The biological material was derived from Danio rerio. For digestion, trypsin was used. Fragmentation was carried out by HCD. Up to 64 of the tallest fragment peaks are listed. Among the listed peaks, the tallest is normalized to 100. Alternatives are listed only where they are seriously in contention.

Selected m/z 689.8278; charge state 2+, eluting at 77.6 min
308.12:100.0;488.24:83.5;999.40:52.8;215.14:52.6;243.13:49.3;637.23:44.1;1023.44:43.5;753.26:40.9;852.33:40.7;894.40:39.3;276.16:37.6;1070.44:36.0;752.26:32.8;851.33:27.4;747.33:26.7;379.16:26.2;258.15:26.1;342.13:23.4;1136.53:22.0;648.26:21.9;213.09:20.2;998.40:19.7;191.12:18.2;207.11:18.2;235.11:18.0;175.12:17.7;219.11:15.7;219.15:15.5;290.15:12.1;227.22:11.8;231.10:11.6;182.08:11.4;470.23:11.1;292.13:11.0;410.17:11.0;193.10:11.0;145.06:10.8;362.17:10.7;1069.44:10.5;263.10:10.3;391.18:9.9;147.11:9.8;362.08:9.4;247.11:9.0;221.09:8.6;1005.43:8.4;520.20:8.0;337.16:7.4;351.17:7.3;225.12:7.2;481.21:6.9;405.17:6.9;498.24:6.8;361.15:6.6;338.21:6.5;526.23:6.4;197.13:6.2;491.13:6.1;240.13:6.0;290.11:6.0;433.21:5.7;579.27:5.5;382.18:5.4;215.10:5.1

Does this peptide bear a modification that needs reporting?
No reportable modification.

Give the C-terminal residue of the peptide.
Arginine, i.e. R.

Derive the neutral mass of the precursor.
The m/z less the proton mass (1.00728), all multiplied by 2, is 1377.641 Da.

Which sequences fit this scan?
ELIEFVQDDDR
Probability correct: 99%

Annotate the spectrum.
175.12 -> y1, 290.15 -> y2, 405.17 -> y3, 520.20 -> y4, 648.26 -> y5, 747.33 -> y6, 894.40 -> y7, 1023.44 -> y8, 1136.53 -> y9, 243.13 -> b2, 1005.43 -> y8-H2O, 225.12 -> b2-H2O, 338.21 -> b3-H2O, 215.14 -> a2

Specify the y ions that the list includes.
y1, y2, y3, y4, y5, y6, y7, y8 and y9.

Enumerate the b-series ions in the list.
b2.

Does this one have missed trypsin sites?
The peptide contains none.